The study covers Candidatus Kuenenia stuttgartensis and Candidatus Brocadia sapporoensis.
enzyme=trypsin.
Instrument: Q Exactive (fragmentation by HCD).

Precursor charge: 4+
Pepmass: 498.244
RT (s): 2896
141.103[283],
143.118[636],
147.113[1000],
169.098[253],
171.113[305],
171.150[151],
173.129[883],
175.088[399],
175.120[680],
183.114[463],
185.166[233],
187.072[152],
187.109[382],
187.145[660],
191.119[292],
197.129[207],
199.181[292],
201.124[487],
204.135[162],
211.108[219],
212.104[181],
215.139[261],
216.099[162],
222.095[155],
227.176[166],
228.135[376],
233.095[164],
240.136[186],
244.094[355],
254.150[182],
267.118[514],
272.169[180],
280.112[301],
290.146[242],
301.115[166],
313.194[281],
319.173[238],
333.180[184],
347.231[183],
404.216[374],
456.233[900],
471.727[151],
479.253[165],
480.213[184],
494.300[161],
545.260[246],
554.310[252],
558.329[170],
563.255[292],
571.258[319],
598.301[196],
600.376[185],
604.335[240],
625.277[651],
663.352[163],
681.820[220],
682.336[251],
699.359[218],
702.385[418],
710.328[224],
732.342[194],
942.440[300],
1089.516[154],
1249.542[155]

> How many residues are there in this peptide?
Residues: 17.

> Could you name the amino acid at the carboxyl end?
That is arginine (R).

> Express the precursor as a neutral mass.
With 1.00728 as the proton mass, (m/z − 1.00728) × 4 = 1988.947 Da.

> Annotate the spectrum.
m/z 175.12: y1
m/z 211.11: b2-NH3
m/z 228.14: b2
m/z 301.12: int NEG
m/z 319.17: y3
m/z 456.23: y4
m/z 471.73: y8++
m/z 545.26: y9++
m/z 571.26: y5
m/z 625.28: y10++
m/z 681.82: y11++
m/z 682.34: y6-NH3
m/z 699.36: y6
m/z 732.34: y12++
m/z 942.44: y8
m/z 1089.52: y9
m/z 1249.54: y10

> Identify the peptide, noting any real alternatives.
LNEGITIC(cam)FNEKDHGSR
Confidence: 99%
Other candidates: none close